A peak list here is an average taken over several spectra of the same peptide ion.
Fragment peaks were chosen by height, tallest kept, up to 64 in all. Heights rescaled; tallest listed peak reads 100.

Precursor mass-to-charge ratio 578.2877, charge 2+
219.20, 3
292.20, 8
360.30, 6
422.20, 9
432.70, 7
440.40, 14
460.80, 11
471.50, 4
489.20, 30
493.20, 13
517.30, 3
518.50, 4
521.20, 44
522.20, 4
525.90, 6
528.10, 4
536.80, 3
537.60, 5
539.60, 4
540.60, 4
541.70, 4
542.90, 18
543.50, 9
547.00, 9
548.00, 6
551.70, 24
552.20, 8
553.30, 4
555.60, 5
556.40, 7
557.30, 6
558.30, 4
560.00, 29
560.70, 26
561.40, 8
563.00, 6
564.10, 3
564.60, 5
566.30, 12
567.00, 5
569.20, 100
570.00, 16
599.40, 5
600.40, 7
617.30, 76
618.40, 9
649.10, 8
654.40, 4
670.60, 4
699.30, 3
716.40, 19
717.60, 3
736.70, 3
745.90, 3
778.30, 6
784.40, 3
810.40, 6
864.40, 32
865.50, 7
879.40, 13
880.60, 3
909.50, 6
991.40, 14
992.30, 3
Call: EFYVQENVK, 99%
Calculated mass: 1154.5608 Da
Backbone bonds with an ion: 5 of 8
Identified fragments: 360.30 y3+; 489.20 y4+; 617.30 y5+; 716.40 y6+; 879.40 y7+; 440.40 y7++; 699.30 y6-NH3+; 422.20 b3-H2O+; 521.20 b4-H2O+; 778.30 b6-H2O+; 991.40 b8-H2O+; 569.20 prec-H2O++; 522.20 b4-H2O+ iso1; 618.40 y5+ iso1; 717.60 y6+ iso1; 880.60 y7+ iso1; 992.30 b8-H2O+ iso1

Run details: The sample material stems from Schizosaccharomyces pombe. Fragmentation used: CID. The fragment scans are low resolution (about ±0.5 m/z).